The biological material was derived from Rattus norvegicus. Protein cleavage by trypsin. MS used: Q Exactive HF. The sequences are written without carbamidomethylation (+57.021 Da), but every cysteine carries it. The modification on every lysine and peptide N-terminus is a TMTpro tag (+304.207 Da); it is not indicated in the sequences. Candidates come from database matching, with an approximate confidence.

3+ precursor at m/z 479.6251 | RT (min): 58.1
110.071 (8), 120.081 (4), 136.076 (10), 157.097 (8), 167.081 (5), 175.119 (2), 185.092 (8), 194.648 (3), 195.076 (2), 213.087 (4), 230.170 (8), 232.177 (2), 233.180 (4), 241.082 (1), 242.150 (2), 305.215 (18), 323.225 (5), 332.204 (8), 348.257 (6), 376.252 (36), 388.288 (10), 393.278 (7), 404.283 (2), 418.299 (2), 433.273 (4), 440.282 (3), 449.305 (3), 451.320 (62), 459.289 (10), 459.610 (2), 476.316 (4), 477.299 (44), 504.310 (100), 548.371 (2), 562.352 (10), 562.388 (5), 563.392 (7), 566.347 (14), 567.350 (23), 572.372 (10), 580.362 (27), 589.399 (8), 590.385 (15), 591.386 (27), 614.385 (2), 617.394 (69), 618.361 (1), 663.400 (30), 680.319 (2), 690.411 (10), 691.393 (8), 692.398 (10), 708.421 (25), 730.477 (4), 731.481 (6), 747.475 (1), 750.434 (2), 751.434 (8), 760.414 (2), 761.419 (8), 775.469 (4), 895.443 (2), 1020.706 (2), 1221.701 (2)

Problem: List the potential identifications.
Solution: ATLPSPDK
ID confidence: secure
Also possible: none

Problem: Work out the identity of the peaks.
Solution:
* 451.320 = y1
* 477.299 = b2
* 376.252 = b1
* 663.400 = y3
* 305.215 = intact tag
* 590.385 = b3
* 566.347 = y2
* 572.372 = b3-H2O
* 459.289 = b2-H2O
* 332.204 = y3++
* 348.257 = a1
* 562.388 = a3
* 449.305 = a2
* 750.434 = y4

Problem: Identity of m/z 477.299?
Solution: The signal at m/z 477.299 is annotated b2: the first 2 residues (AT), charge 1+.

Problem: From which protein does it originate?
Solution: Ubiquitin-like modifier-activating enzyme 1 (Uba1, Q5U300), residues 831 to 838.

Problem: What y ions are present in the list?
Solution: y1, y2, y3 and y4.

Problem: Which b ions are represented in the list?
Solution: b1, b2 and b3.